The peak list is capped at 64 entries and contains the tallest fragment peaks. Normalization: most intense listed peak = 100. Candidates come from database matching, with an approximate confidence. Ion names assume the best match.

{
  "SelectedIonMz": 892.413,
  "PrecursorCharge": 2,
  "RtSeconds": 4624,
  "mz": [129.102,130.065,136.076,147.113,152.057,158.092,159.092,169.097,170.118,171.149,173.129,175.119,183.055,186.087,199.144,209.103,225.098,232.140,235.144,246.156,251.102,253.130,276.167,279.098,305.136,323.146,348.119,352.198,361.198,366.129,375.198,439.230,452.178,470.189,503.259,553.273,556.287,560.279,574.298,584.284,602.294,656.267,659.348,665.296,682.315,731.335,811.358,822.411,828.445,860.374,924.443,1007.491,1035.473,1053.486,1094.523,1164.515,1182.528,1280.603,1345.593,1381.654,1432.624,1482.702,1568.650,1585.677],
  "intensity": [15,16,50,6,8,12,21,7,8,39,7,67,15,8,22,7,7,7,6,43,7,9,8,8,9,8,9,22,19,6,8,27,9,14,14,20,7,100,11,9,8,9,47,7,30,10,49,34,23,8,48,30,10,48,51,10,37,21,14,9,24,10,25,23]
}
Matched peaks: {"175.119": "y1", "136.076": "immonium Y", "811.358": "y6", "924.443": "y7", "1053.486": "y8", "171.149": "a2", "1182.528": "y9", "682.315": "y5", "439.230": "b4", "1568.650": "y12-NH3", "1432.624": "y11", "1585.677": "y12", "352.198": "b3", "199.144": "b2", "553.273": "y4", "1345.593": "b11", "158.092": "y1-NH3", "574.298": "a5", "1164.515": "y9-H2O", "1035.473": "y8-H2O", "731.335": "b6", "253.130": "int. VH(ox)", "584.284": "b5-H2O", "276.167": "y2", "860.374": "b7", "602.294": "b5", "251.102": "int. SY"}
Assignment: VVH(ox)SYEELEENYTR (highly likely)
Mods: oxidation on H3
Monoisotopic mass: 1782.8061 Da
Share of listed intensity explained: 51%
Backbone bonds with an ion: 12 of 13
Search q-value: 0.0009
Source protein: Pyruvate carboxylase, mitochondrial (PC, P11498)
Location: 206-219
Measured neutral mass: 1782.811 Da

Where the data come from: Sample organism: Homo sapiens. The sample: strain: SH-SY5Y; material: cells; genotype: stably expressing Tau minigene; treatment: GAPDH mRNA probe pull-down (control); extract: RNA antisense purification after UV crosslinking. Proteolysis: trypsin. Tandem mass spectra were obtained on Q Exactive HF by means of HCD fragmentation.